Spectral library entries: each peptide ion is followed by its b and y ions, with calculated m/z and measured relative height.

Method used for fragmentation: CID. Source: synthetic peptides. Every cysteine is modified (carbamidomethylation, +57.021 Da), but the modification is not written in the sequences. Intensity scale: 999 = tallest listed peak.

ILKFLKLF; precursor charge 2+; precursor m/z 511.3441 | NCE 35
908.597: 60 y7
856.602: 220 b7
795.513: 490 y6
743.518: 220 b6
667.418: 400 y5
615.423: 140 b5
520.349: 70 y4
502.339: 999 b4
454.802: 340 y7++
428.805: 589 b7++
407.265: 100 y3
398.260: 769 y6++
372.263: 50 b6++
355.270: 70 b3
279.170: 130 y2
260.678: 10 y4++
227.175: 130 b2
166.086: 150 y1

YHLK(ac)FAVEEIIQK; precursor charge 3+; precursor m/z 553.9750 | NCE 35
1272.662: 10 b10
1159.578: 30 b9
1030.536: 10 b8
929.530: 20 y8
901.493: 170 b7
858.493: 210 y7
802.425: 360 b6
759.425: 759 y6
757.406: 999 b12++
748.927: 30 y12++
731.388: 100 b5
693.377: 430 b11++
680.398: 10 y11++
636.835: 440 b10++
630.382: 330 y5
623.856: 10 y10++
584.319: 60 b4
580.293: 290 b9++
538.803: 90 y9++
515.771: 330 b8++
501.340: 160 y4
465.269: 50 y8++
451.250: 789 b7++
429.750: 280 y7++
401.716: 450 b6++
388.255: 300 y3
380.216: 100 y6++
366.197: 40 b5++
315.695: 10 y5++
275.171: 90 y2

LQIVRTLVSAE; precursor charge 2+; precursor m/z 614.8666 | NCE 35
1115.642: 10 y10
1081.673: 80 b10
1010.636: 140 b9
987.583: 280 y9
923.604: 999 b8
874.499: 140 y8
824.535: 310 b7
775.431: 80 y7
711.451: 40 b6
558.325: 30 y10++
541.340: 230 b10++
518.282: 60 y5
505.821: 60 b9++
462.305: 50 b8++
454.302: 80 b4
412.771: 20 b7++
405.198: 140 y4
356.229: 30 b6++
355.234: 100 b3
306.130: 240 y3
242.150: 130 b2
219.098: 60 y2

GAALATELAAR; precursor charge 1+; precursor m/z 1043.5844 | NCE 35
986.563: 40 y10
915.526: 220 y9
869.473: 200 b10
844.489: 250 y8
798.436: 350 b9
731.405: 320 y7
727.398: 390 b8
660.367: 110 y6
614.314: 410 b7
559.320: 120 y5
485.272: 30 b6
430.277: 999 y4
384.224: 150 b5
317.193: 40 y3

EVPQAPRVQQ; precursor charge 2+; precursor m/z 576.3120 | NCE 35
923.506: 20 y8
698.394: 40 y6
627.357: 120 y5
525.267: 20 b5
462.257: 999 y8++
454.230: 20 b4

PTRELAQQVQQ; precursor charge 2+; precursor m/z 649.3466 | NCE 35
1151.617: 270 b10
1099.585: 20 y9
1023.558: 589 b9
943.484: 20 y8
924.490: 280 b8
814.442: 20 y7
796.431: 330 b7
701.358: 50 y6
668.373: 240 b6
630.321: 150 y5
600.820: 50 y10++
597.336: 250 b5
576.312: 999 b10++
550.296: 40 y9++
512.283: 220 b9++
502.262: 110 y4
484.251: 130 b4
462.749: 200 b8++
398.719: 20 b7++
374.203: 60 y3
355.209: 70 b3
275.135: 140 y2

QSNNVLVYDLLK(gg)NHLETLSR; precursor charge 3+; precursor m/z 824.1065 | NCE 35
1501.801: 10 b12
1437.817: 10 y11
1324.733: 10 y10
1259.663: 20 b11
1211.649: 50 y9
1171.627: 70 y19++
1148.600: 40 b19++
1146.579: 10 b10
1128.111: 320 y18++
1105.084: 60 b18++
1071.089: 110 y17++
1048.542: 50 b17++
1033.495: 40 b9
1014.068: 330 y16++
969.511: 170 y8
964.534: 999 y15++
918.468: 20 b8
907.992: 529 y14++
876.955: 20 b14++
858.457: 559 y13++
855.468: 110 y7
808.426: 50 b13++
776.926: 140 y12++
755.405: 50 b7
751.404: 70 b12++
719.412: 260 y11++
718.409: 140 y6
662.870: 120 y10++
656.336: 30 b6
606.328: 200 y9++
605.325: 110 y5
543.252: 40 b5
485.259: 70 y8++
476.283: 100 y4
444.184: 30 b4
428.238: 60 y7++
375.235: 20 y3
359.708: 20 y6++
262.151: 30 y2

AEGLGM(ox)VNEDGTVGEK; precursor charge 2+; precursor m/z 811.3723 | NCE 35
1475.632: 80 b15
1421.658: 40 y14
1289.568: 160 b13
1251.552: 749 y12
1194.531: 230 y11
1190.499: 40 b12
1089.452: 40 b11
1047.495: 569 y10
1032.430: 190 b10
948.427: 999 y9
917.403: 90 b9
834.384: 230 y8
788.361: 110 b8
775.854: 80 y15++
711.332: 629 y14++
705.341: 310 y7
682.822: 290 y13++
674.318: 250 b7
626.280: 130 y12++
597.769: 40 y11++
590.314: 390 y6
575.249: 80 b6
533.293: 40 y5
474.717: 60 y9++
432.245: 130 y4
428.214: 30 b5
417.696: 30 y8++
371.193: 80 b4
333.177: 330 y3
276.155: 20 y2
258.108: 100 b3

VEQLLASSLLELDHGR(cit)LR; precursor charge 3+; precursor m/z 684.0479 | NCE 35
1183.657: 30 b11
1054.614: 20 b10
996.522: 10 y8
976.034: 110 y17++
938.512: 160 b17++
911.513: 999 y16++
881.970: 50 b16++
867.480: 20 y7
847.483: 370 y15++
828.446: 20 b8
790.941: 609 y14++
774.917: 10 b14++
754.395: 50 y6
741.414: 40 b7
734.399: 889 y13++
698.881: 360 y12++
655.365: 300 y11++
654.382: 220 b6
639.369: 70 y5
611.849: 90 y10++
583.345: 220 b5
555.307: 90 y9++
502.310: 30 y4
498.765: 50 y8++
470.261: 100 b4
445.288: 20 y3
434.243: 20 y7++
377.701: 40 y6++
357.177: 90 b3
288.203: 20 y2
229.118: 90 b2

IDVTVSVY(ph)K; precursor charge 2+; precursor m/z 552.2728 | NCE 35
990.454: 130 y8
957.433: 30 b8
875.427: 679 y7
776.359: 829 y6
714.403: 20 b7
675.311: 470 y5
615.335: 30 b6
576.243: 999 y4
528.303: 280 b5
495.731: 210 y8++
489.211: 140 y3
438.217: 120 y7++
429.234: 180 b4
390.142: 150 y2
328.187: 170 b3
288.625: 10 y4++
229.118: 220 b2

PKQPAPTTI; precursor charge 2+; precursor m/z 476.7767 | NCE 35
855.493: 100 y8
821.452: 160 b8
727.398: 260 y7
720.404: 250 b7
619.356: 60 b6
599.340: 549 y6
522.303: 719 b5
502.287: 90 y5
451.266: 90 b4
431.250: 999 y4
428.250: 20 y8++
411.229: 739 b8++
360.706: 60 b7++
354.214: 509 b3
334.197: 30 y3
310.182: 10 b6++
233.150: 270 y2
226.155: 340 b2

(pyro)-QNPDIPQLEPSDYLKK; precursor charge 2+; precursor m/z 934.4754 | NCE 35
1317.705: 999 y11
1220.652: 20 y10
1092.594: 100 y9
979.509: 130 y8
889.441: 30 b8
850.467: 390 y7
821.938: 110 y14++
715.898: 350 y12++
551.355: 120 y4
438.162: 260 b4
323.135: 10 b3

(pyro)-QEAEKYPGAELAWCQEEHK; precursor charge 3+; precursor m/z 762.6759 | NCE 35
1457.648: 59 y12
1456.674: 59 b13
1270.595: 323 b12
1200.547: 176 y9
1199.558: 176 b11
1087.463: 999 y8
1086.474: 793 b10
1070.458: 529 b18++
1023.473: 59 y17++
1016.425: 823 y7
1001.928: 118 b17++
987.954: 88 y16++
957.431: 206 b9
937.407: 352 b16++
923.433: 558 y15++
886.394: 118 b8
872.885: 59 b15++
859.386: 823 y14++
830.346: 881 y6
829.373: 118 b7
808.856: 59 b14++
777.854: 617 y13++
732.320: 970 b6
729.328: 441 y12++
728.841: 294 b13++
700.817: 118 y11++
670.315: 382 y5
665.298: 88 y10++
635.801: 294 b12++
600.283: 441 b11++
569.257: 176 b5
544.235: 294 y8++
543.741: 206 b10++
542.257: 235 y4
508.716: 264 y7++
443.701: 147 b8++
441.162: 176 b4
415.190: 88 b7++
413.214: 118 y3
366.664: 59 b6++
335.661: 29 y5++
312.119: 88 b3
285.132: 88 b5++
284.172: 147 y2
241.082: 59 b2